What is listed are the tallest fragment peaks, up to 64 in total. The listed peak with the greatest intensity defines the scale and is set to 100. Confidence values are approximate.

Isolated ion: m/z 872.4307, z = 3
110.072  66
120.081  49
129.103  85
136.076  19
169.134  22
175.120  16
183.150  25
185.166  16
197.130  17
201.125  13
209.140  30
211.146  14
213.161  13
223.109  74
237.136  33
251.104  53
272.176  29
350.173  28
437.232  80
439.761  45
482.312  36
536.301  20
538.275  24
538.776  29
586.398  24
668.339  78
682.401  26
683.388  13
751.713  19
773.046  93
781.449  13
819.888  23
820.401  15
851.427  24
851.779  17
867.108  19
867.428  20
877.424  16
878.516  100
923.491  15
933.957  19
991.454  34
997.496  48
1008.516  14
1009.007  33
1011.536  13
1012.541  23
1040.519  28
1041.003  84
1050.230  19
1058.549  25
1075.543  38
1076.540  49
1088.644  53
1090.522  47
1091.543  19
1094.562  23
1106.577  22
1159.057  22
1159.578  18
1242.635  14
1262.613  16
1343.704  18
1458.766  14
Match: WLHVVDLDGAFTGEPKNWDM[Oxidation]IR 60%
Measured neutral mass: 2614.270 Da
Peak labels:
* 110.072 = imm. H
* 120.081 = imm. F
* 175.120 = y1+
* 272.176 = a2+
* 437.232 = b3+
* 536.301 = b4+
* 538.275 = y8++
* 538.776 = y8++ iso1
* 1075.543 = y8+
* 1076.540 = y8+ iso1
* 1106.577 = b10+

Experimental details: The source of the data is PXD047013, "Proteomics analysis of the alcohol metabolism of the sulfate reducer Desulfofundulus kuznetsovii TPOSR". Biological source: Desulfofundulus sp. TPOSR. Experimental condition: strain: TPOSR (DSM 110707); genome: GCF_011393055.1; material: cells; treatment: lactate (20 mM) as electron donor; time: mid-exponential phase. Digested with trypsin. The fragmentation method was HCD, and the measurements were made on Orbitrap Exploris 480.